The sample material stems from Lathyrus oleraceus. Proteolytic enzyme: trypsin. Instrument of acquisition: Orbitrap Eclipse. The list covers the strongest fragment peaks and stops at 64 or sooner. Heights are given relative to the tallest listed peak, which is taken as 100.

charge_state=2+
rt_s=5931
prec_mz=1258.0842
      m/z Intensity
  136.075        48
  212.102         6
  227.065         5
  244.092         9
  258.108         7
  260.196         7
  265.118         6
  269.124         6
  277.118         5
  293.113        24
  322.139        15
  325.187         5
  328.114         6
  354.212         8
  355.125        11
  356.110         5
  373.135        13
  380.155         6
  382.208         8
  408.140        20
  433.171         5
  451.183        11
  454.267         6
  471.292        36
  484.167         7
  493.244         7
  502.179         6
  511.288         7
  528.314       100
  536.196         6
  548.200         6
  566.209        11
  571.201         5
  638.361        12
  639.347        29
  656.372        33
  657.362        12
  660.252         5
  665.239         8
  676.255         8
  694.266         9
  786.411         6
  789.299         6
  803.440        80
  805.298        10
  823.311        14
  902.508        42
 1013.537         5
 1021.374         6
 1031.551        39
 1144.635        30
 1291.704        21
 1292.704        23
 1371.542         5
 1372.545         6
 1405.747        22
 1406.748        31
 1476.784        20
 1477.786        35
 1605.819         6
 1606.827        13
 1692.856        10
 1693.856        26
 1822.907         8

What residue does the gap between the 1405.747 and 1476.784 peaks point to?
A residue mass of 71.037, that of alanine (A), matches the observed gap of 71.037.

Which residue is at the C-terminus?
Residue: lysine (K).

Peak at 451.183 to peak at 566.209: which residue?
The gap is 115.026, which matches aspartate (D), residue mass 115.027.

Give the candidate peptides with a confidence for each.
SAYEDQESEANFLEVFQGPNLK
Probability: 0.99
Close rivals: none in contention

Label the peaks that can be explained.
136.08 imm. Y | 212.10 int(PN) | 244.09 int(DQ) | 258.11 int(QE) | 260.20 y2 | 265.12 int(YE-CO) | 269.12 int(GPN) | 293.11 int(YE) | 322.14 b3 | 325.19 int(PNL) | 355.13 int(EDQ-H2O) | 373.14 int(EDQ) | 382.21 int(GPNL) | 408.14 int(YED) | 433.17 b4-H2O | 451.18 b4 | 454.27 y4-NH3 | 471.29 y4 | 502.18 int(EDQE) | 511.29 y5-NH3 | 528.31 y5 | 536.20 int(YEDQ) | 548.20 b5-H2O | 566.21 b5 | 639.35 y6-NH3 | 656.37 y6 | 676.26 b6-H2O | 694.27 b6 | 786.41 y7-NH3 | 803.44 y7 | 805.30 b7-H2O | 823.31 b7 | 902.51 y8 | 1013.54 y9-H2O | 1021.37 b9-H2O | 1031.55 y9 | 1144.64 y10 | 1291.70 y11 | 1292.70 y11+i | 1371.54 b12 | 1372.55 b12+i | 1405.75 y12 | 1406.75 y12+i | 1476.78 y13 | 1605.82 y14 | 1692.86 y15

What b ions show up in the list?
b3, b4, b5, b6, b7 and b12.

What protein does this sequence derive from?
Major facilitator superfamily (MFS) profile domain-containing protein (KIW84_075686, A0A9D4VW02, Pisum sativum), residues 331 to 352.

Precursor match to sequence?
With a calculated m/z of 1258.0848, the error comes to -0.5 ppm.

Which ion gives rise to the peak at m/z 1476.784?
The peak at m/z 1476.784 comes from y13, that is, the last 13 residues (ANFLEVFQGPNLK), charge 1+.